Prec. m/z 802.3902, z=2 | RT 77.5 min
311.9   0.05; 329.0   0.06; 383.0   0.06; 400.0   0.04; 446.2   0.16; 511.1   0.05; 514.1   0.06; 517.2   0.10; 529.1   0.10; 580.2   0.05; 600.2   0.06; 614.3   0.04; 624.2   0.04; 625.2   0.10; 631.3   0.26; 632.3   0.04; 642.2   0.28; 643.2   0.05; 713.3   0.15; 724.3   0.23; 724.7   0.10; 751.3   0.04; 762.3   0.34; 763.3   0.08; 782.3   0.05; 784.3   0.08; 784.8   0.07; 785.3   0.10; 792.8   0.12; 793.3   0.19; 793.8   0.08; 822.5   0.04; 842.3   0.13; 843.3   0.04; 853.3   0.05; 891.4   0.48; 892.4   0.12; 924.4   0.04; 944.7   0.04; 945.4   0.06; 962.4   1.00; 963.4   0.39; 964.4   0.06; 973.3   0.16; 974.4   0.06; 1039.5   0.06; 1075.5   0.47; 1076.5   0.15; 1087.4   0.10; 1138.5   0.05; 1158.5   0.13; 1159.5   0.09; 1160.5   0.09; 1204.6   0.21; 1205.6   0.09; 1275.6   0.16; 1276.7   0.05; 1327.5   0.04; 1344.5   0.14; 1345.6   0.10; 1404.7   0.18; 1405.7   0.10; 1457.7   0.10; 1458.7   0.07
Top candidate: AQEAEIAEMNAWLK
Match confidence: near certain, 99%
Also possible: none close
PTMs: none
Formula: C70H110N18O23S
Monoisotopic mass: 1602.7712 Da
Intensity explained: 81%
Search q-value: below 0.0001
Measured neutral mass: 1602.766 Da
Fragment ions:
* 517.2 = y4
* 631.3 = y5
* 762.3 = y6
* 891.4 = y7
* 962.4 = y8
* 1075.5 = y9
* 1204.6 = y10
* 1275.6 = y11
* 1404.7 = y12
* 329.0 = b3
* 400.0 = b4
* 529.1 = b5
* 642.2 = b6
* 713.3 = b7
* 842.3 = b8
* 973.3 = b9
* 1087.4 = b10
* 1158.5 = b11
* 1344.5 = b12
* 1457.7 = b13
* 383.0 = b4-NH3
* 511.1 = b5-H2O
* 624.2 = b6-H2O
* 625.2 = b6-NH3
* 1327.5 = b12-NH3
* 446.2 = y3 or y7 2+
* 793.3 = parent-H2O 2+
* 632.3 = y5 isotope
* 643.2 = b6 isotope
* 763.3 = y6 isotope
* 843.3 = b8 isotope
* 892.4 = y7 isotope
* 963.4 = y8 isotope
* 974.4 = b9 isotope
* 1076.5 = y9 isotope
* 1159.5 = b11 isotope
* 1205.6 = y10 isotope
* 1276.7 = y11 isotope
* 1345.6 = b12 isotope
* 1405.7 = y12 isotope
* 1458.7 = b13 isotope

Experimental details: Sample origin: Rhizobium cf. leguminosarum. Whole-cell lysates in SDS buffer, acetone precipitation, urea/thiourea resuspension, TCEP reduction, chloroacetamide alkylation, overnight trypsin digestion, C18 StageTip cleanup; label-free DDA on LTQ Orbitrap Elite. Experimental condition: material: whole cell lysate; treatment: sulfoquinovose. Proteins were digested with trypsin. Instrument used: LTQ Orbitrap Elite. Fragmentation used: CID. Fragment m/z values are accurate only to about 0.5.